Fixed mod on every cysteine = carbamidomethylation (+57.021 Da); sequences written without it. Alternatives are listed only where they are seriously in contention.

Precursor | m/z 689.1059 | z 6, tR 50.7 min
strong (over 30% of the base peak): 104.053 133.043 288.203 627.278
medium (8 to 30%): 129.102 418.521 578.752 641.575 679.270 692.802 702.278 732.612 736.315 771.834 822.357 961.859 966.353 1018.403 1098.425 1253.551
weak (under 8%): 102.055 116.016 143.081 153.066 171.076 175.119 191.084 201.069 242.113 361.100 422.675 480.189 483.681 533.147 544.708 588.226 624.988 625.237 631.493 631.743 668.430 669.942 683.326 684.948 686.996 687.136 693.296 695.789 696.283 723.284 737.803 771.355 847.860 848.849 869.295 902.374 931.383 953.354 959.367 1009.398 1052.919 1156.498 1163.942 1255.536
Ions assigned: 175.119 is y1 | 288.203 is y2 | 771.355 is y6 | 931.383 is y7 | 1156.498 is y9 | 578.752 is y9^2 | 1253.551 is y10 | 627.278 is y10^2 | 418.521 is y10^3 | 692.802 is y11^2 | 736.315 is y12^2 | 771.834 is y13^2 | 822.357 is y14^2 | 902.374 is y15^2 | 422.675 is b8^2 | 959.367 is b9 | 480.189 is b9^2 | 544.708 is b10^2 | 588.226 is b11^2 | 631.743 is b12^2 | 695.789 is b13^2 | 961.859 is b17^2 | 641.575 is b17^3 | 1018.403 is b18^2 | 679.270 is b18^3 | 1098.425 is b19^2 | 732.612 is b19^3 | 1163.942 is b20^2 | 953.354 is b17-17^2 | 1009.398 is b18-18^2 | 533.147 is internal-PCCD | 102.055 is immonium E | 104.053 is immonium M | 133.043 is immonium C(cam)
Proposed sequence: KSDHSSSDDESSKPCCDLCMCTASMPPQCHCADIR, probability 99%
Modifications: only the fixed ones; Molecular formula: C158H253N51O63S8; Monoisotopic mass: 4128.5927 Da; Precursor mass error: -0.2 ppm; Intensity explained: 77%; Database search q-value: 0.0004; Cleavage: one end was not made by the enzyme; Order not shown by the fragments: K1-D8, P14-D17, P27-Q28, H30-D33

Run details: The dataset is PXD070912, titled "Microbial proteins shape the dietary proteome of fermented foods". Sample conditions: material: tempeh; extract: SDS lysate, S-Trap tryptic peptides. The digesting enzyme was trypsin. Recorded with HCD fragmentation (instrument: Orbitrap Exploris 480).